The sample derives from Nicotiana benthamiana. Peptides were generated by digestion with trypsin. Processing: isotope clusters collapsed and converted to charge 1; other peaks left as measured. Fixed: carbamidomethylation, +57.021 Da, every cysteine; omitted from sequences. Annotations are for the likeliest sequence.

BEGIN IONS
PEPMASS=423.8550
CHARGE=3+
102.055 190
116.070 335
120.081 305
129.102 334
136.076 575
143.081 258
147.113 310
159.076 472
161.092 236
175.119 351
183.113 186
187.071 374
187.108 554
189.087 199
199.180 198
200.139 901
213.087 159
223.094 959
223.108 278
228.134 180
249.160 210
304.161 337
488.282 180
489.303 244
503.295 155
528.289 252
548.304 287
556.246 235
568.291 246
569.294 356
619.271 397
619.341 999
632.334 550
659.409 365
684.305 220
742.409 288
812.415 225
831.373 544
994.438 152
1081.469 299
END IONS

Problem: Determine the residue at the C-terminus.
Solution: It is arginine (R).

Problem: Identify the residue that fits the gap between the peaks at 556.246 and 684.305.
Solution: Subtraction gives 128.059, which matches the residue mass of glutamine (Q) (128.059).

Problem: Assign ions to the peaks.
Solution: 175.119: y1; 304.161: y2; 556.246: y4; 684.305: y5; 831.373: y6; 994.438: y7; 1081.469: y8; 189.087: b2; 161.092: a2; 102.055: Imm-E; 120.081: Imm-F; 136.076: Imm-Y

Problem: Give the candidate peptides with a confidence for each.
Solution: STSYFQHDER, 0.99

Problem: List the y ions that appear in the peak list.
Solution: y1, y2, y4, y5, y6, y7 and y8.

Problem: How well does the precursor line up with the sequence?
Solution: Computed m/z 423.8547, giving +0.8 ppm error.

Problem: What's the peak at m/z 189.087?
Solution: The ion b2 accounts for m/z 189.087: the first 2 residues (ST), charge 1+.

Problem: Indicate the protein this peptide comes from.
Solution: Uncharacterized protein LOC104212550 (LOC104212550, A0A1U7VEA6, Nicotiana sylvestris), residues 122 to 131 (not unique: other genes encoding it, 2).